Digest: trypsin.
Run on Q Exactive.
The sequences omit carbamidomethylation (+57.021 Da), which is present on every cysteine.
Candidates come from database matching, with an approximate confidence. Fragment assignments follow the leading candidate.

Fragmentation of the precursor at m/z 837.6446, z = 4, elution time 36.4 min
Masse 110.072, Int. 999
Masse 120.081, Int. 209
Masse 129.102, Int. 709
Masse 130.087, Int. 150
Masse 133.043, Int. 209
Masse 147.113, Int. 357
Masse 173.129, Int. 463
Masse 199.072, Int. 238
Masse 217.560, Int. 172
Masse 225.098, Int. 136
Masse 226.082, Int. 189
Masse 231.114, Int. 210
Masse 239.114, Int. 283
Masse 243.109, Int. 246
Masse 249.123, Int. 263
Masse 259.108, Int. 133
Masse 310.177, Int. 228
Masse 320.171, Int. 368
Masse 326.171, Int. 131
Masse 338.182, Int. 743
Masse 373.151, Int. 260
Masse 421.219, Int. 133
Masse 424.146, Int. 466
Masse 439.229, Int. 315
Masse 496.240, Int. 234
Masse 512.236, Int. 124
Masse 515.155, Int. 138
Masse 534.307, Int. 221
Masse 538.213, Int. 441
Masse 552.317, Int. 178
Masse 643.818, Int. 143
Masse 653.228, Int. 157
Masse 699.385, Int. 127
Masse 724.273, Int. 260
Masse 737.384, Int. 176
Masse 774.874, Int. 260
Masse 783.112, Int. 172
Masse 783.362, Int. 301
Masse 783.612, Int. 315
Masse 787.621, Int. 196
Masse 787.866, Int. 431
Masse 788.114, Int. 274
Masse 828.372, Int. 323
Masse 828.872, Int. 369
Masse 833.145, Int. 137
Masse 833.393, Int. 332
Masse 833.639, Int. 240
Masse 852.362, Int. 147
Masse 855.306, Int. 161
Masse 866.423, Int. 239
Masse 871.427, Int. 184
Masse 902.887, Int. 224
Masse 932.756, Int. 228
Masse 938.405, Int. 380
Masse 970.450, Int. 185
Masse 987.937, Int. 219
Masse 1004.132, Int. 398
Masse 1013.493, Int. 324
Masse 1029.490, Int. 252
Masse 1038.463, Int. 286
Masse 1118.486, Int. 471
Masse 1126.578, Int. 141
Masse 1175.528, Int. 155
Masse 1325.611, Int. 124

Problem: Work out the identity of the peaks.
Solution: 147.113 -> y1; 538.213 -> y4; 724.273 -> y6; 855.306 -> y7; 852.362 -> y14++; 902.887 -> y15++; 938.405 -> y16++; 987.937 -> y17++; 1038.463 -> y18++; 1118.486 -> y19++; 932.756 -> y24+++; 970.450 -> y25+++; 1004.132 -> y26+++; 338.182 -> b3; 439.229 -> b4; 552.317 -> b5; 699.385 -> b6; 871.427 -> b8; 129.102 -> y1-H2O; 130.087 -> y1-NH3; 320.171 -> b3-H2O; 421.219 -> b4-H2O; 534.307 -> b5-H2O; 173.129 -> a2; 833.145 -> precursor-H2O++++; 833.393 -> precursor-NH3++++; 239.114 -> internal-HT; 110.072 -> immonium H; 120.081 -> immonium F; 133.043 -> immonium C(cam); 833.639 -> precursor-NH3++++ isotope

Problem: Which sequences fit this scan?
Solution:
* SLHTLFGDKLCTVATLRETYGEMADCCAK, probability 99%

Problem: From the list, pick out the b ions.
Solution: b3, b4, b5, b6 and b8.

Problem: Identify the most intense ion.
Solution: m/z 110.072 corresponds to immonium H, i.e. the immonium ion of histidine.

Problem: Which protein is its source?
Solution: Albumin (ALB, P02768), residues 89 to 117.

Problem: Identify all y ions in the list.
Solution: y1, y4, y6, y7, y14, y15, y16, y17, y18, y19, y24, y25 and y26.